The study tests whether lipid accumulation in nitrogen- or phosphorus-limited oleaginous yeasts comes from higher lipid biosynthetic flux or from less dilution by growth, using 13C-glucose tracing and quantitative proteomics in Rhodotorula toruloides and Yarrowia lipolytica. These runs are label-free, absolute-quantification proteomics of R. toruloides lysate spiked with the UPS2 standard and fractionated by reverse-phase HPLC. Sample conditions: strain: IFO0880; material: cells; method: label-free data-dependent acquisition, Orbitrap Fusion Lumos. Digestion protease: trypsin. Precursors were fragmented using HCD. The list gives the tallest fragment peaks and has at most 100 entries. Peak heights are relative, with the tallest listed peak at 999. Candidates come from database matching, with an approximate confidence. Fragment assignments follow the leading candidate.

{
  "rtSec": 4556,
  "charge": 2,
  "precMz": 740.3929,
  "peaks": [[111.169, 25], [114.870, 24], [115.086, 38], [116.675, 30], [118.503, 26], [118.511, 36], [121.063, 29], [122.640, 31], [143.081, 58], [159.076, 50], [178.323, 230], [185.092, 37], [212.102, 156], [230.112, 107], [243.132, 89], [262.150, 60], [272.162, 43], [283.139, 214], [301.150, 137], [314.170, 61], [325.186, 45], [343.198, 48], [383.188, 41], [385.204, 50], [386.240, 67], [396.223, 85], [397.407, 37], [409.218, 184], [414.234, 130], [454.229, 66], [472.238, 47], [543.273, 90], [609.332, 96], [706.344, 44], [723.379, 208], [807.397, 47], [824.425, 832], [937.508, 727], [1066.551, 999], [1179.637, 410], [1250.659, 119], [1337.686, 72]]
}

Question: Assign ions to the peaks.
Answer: 262.150 [y(2)], 409.218 [y(3)], 609.332 [y(5)], 723.379 [y(6)], 824.425 [y(7)], 937.508 [y(8)], 1066.551 [y(9)], 1179.637 [y(10)], 1250.659 [y(11)], 1337.686 [y(12)], 143.081 [b(2)], 230.112 [b(3)], 301.150 [b(4)], 414.234 [b(5)], 543.273 [b(6)], 706.344 [y(6)-NH3], 807.397 [y(7)-NH3], 212.102 [b(3)-H2O], 283.139 [b(4)-H2O], 396.223 [b(5)-H2O], 115.086 [a(2)], 386.240 [a(5)], 159.076 [internal-AS], 243.132 [internal-LE], 314.170 [internal-ALE], 343.198 [internal-ASAL]

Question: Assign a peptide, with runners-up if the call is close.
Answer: AASALEITNSIFSR
Probability: 0.99

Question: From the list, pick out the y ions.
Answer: y2, y3, y5, y6, y7, y8, y9, y10, y11 and y12.

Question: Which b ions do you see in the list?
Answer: b2, b3, b4, b5 and b6.